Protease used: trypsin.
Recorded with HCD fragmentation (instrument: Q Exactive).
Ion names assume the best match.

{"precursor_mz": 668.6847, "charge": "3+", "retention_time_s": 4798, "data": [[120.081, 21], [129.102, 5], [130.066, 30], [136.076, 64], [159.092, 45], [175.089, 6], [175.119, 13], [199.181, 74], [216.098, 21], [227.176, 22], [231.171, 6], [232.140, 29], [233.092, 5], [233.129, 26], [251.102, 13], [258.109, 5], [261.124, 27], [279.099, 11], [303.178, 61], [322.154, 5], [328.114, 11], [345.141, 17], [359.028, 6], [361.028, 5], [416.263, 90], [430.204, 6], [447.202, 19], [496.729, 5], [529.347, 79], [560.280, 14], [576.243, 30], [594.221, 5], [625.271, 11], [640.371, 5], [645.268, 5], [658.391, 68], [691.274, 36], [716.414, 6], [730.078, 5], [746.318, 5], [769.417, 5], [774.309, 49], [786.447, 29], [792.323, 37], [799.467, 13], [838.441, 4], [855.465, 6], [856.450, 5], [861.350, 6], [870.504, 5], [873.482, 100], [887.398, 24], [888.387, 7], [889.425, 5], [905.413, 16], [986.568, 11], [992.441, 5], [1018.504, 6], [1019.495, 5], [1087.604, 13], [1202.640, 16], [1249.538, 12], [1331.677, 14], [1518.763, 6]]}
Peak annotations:
- y1, 175.119
- y2, 232.140
- y3, 303.178
- y4, 416.263
- y5, 529.347
- y6, 658.391
- y7, 786.447
- y8, 873.482
- y9, 986.568
- y10, 1087.604
- y11, 1202.640
- y12, 1331.677
- b2, 227.176
- y7-NH3, 769.417
- y8-H2O, 855.465
- y8-NH3, 856.450
- a2, 199.181
- internal-SQ, 216.098
- internal-PY-CO, 233.129
- internal-QE, 258.109
- internal-PY, 261.124
- internal-SQE, 345.141
- internal-PYW, 447.202
- internal-PYWE, 576.243
- internal-YWED, 594.221
- internal-PYWED, 691.274
- internal-PYWEDT, 792.323
- immonium Y, 136.076
- immonium W, 159.092
Suggested sequence: LIPYWEDTISQELLAGR, 0.99
Modifications: none
Calculated mass: 2003.0364 Da
Mass error: -2.1 ppm
Matched intensity: 74%
Residues whose order the peaks leave open: P3-W5